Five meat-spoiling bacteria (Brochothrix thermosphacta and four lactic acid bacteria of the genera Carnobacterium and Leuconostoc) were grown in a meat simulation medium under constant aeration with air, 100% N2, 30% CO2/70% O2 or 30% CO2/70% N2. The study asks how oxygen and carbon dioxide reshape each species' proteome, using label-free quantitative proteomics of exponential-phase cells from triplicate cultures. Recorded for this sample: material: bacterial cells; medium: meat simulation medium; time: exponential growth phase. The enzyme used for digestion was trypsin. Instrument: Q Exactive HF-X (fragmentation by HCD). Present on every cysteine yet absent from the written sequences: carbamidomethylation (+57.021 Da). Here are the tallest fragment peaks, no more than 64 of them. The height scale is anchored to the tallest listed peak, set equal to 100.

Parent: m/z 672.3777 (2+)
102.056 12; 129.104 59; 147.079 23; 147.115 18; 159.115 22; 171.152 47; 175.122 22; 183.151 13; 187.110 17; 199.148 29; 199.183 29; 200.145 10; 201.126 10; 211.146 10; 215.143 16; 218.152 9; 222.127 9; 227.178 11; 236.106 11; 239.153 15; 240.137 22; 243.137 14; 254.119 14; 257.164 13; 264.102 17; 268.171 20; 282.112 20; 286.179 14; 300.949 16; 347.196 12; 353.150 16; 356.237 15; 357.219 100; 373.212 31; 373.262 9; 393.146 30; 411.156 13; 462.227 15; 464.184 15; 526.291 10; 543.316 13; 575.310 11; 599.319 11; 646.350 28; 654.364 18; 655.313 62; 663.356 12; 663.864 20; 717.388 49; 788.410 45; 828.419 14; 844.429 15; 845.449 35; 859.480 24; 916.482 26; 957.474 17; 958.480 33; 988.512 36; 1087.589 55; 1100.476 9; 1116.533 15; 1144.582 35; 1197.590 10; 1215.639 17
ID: KQVEASVNDVVR
Est. probability: 99%
Modifications: none
Calculated monoisotopic mass: 1342.7205 Da
Cleavages seen: 7 of 11
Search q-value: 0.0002
Measured neutral mass: 1342.741 Da
Matched peaks:
102.056 12 imm E; 129.104 59 unknown; 147.079 23 unknown; 147.115 18 unknown; 159.115 22 unknown; 171.152 47 unknown; 175.122 22 y1; 183.151 13 unknown; 187.110 17 unknown; 199.148 29 unknown; 199.183 29 unknown; 200.145 10 unknown; 201.126 10 unknown; 211.146 10 unknown; 215.143 16 unknown; 218.152 9 unknown; 222.127 9 unknown; 227.178 11 unknown; 236.106 11 unknown; 239.153 15 b2-H2O; 240.137 22 b2-NH3; 243.137 14 unknown; 254.119 14 unknown; 257.164 13 b2; 264.102 17 unknown; 268.171 20 unknown; 282.112 20 unknown; 286.179 14 unknown; 300.949 16 unknown; 347.196 12 unknown; 353.150 16 unknown; 356.237 15 b3; 357.219 100 unknown; 373.212 31 unknown; 373.262 9 y3; 393.146 30 unknown; 411.156 13 unknown; 462.227 15 unknown; 464.184 15 unknown; 526.291 10 unknown; 543.316 13 unknown; 575.310 11 unknown; 599.319 11 y11-H2O^2; 646.350 28 unknown; 654.364 18 unknown; 655.313 62 unknown; 663.356 12 precursor-H2O^2; 663.864 20 precursor-NH3^2; 717.388 49 unknown; 788.410 45 y7; 828.419 14 unknown; 844.429 15 unknown; 845.449 35 unknown; 859.480 24 y8; 916.482 26 unknown; 957.474 17 unknown; 958.480 33 unknown; 988.512 36 y9; 1087.589 55 y10; 1100.476 9 unknown; 1116.533 15 unknown; 1144.582 35 unknown; 1197.590 10 unknown; 1215.639 17 y11